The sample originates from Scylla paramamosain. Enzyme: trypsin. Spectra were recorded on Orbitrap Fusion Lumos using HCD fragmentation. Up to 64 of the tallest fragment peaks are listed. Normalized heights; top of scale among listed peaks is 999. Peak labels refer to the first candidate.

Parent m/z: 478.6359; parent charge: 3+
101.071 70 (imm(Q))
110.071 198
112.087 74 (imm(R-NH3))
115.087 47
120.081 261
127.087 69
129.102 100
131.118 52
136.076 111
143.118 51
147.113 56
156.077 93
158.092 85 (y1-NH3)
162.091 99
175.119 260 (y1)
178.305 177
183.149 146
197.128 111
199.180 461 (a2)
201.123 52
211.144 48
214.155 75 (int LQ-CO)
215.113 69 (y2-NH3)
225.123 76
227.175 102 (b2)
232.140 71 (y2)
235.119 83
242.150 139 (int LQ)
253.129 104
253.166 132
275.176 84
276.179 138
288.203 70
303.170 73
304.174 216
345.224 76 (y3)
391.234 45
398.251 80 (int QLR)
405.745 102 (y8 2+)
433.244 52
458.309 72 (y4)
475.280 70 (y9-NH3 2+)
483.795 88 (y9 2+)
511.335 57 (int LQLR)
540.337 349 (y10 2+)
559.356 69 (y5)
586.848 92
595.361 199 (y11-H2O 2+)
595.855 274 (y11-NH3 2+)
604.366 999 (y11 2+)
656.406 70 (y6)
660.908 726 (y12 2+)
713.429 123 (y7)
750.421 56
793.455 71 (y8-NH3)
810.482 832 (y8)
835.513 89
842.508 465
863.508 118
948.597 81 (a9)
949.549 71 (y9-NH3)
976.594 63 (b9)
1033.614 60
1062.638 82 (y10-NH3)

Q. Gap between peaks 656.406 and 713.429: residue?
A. The residue matching the gap of 57.023 is glycine (G), residue mass 57.021.

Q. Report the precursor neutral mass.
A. By the relation M = (m/z − 1.00728) × 3, M is 1432.886 Da.

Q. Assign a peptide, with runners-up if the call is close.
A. ILQLRPGPTLLGR (confidence 0.99)

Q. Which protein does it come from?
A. Glycogen debranching enzyme (O3P69_011987, A0AAW0SGA8), residues 502 to 514 (shared; other genes: 1).